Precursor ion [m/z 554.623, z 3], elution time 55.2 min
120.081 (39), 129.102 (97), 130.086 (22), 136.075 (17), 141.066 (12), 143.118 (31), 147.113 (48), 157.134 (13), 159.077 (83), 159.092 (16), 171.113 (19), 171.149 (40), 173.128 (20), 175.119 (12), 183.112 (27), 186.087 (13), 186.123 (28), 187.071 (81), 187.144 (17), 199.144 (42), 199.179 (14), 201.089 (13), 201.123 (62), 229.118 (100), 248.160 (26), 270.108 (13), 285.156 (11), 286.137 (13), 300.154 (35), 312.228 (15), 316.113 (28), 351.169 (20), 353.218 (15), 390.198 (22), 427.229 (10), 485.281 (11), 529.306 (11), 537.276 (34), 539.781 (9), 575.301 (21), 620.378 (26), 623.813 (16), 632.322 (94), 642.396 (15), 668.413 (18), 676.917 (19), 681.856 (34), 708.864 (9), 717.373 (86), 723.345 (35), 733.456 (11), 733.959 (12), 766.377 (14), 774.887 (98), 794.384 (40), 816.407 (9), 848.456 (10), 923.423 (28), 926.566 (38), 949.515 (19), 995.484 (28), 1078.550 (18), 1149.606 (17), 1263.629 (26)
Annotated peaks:
y1-18 129.102
y1-17 130.086
int(AV-28) 143.118
y1 147.113
int(DA-28) 159.077
int(AV) 171.113
int(NA) 186.087
int(DA) 187.071
a2 201.123
b2 229.118
y2 248.160
int(AVN) 285.156
int(DAV) 286.137
b3 300.154
y3 351.169
y9^2 539.781
y10^2 575.301
y11-17^2 623.813
y11^2 632.322
y12^2 681.856
y13-17^2 708.864
y13^2 717.373
y14-17^2 766.377
y14^2 774.887
y7 848.456
y8 949.515
y9 1078.550
y11 1263.629
Assignment: IDAVNAETIREVCTK (confidence 0.99)
Modifications: none; Calculated monoisotopic mass: 1660.8454 Da; Share of listed intensity explained: 59%; Bonds covered: 11 of 14; Protein match: Mitochondrial-processing peptidase subunit beta (PMPCB, O75439); Location: 442-456; Organism: Homo sapiens; Order not shown by the fragments: I9-V12

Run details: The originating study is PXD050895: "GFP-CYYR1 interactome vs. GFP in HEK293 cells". The sample was prepared from Homo sapiens. The sample: strain: HEK293; material: cell lysate; extract: GFP-Trap affinity pull-down. The protein sample was treated with trypsin for digestion. Fragmentation: HCD; instrument: Q Exactive HF-X.